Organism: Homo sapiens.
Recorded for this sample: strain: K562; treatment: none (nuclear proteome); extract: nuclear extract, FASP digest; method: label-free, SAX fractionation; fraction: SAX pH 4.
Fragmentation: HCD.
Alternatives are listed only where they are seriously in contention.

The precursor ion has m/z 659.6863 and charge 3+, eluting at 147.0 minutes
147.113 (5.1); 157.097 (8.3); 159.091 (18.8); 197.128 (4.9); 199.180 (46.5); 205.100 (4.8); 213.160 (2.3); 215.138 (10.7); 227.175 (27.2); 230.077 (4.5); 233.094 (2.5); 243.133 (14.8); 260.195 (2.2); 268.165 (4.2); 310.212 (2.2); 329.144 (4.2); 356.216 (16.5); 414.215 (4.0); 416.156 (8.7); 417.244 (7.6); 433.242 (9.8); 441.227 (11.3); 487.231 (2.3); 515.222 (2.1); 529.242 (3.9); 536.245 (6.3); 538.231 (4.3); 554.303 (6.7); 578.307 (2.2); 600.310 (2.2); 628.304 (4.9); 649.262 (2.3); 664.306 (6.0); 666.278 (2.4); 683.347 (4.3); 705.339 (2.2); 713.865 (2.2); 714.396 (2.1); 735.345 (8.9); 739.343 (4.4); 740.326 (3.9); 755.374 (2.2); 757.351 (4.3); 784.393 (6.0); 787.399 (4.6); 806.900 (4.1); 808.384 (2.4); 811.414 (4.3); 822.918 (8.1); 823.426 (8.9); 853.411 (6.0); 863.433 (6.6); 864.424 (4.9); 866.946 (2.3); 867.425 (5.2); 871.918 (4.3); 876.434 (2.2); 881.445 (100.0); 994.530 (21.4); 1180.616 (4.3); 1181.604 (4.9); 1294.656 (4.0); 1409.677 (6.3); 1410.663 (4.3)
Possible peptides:
1. ILELVDNWLPTEHAQAK: confident, 99%
Mods: none
Intensity explained: 73%
Backbone bonds with an ion: 12 of 16
From protein: Condensin-2 complex subunit G2 (NCAPG2, Q86XI2)
Position in protein: 722-738
Precursor neutral mass: 1976.037 Da
Order not shown by the fragments: L4-V5, A14-A16
Peak annotations: y1 = 147.113 | immonium W = 159.091 | a2 = 199.180 | internal-LV = 213.160 | internal-LE-CO = 215.138 | b2 = 227.175 | internal-DN = 230.077 | internal-LE = 243.133 | internal-VDN = 329.144 | b3 = 356.216 | internal-NWL = 414.215 | internal-DNW = 416.156 | y4 = 417.244 | y8²⁺ = 441.227 | internal-VDNW = 515.222 | internal-DNWL = 529.242 | internal-PTEHA = 536.245 | y5 = 554.303 | internal-PTEHAQ = 664.306 | y6 = 683.347 | y12²⁺ = 705.339 | y7 = 784.393 | y14²⁺ = 811.414 | y8-H2O = 863.433 | y8-NH3 = 864.424 | y15-NH3²⁺ = 867.425 | y8 = 881.445 | y9 = 994.530 | y10 = 1180.616 | y11 = 1294.656 | y12 = 1409.677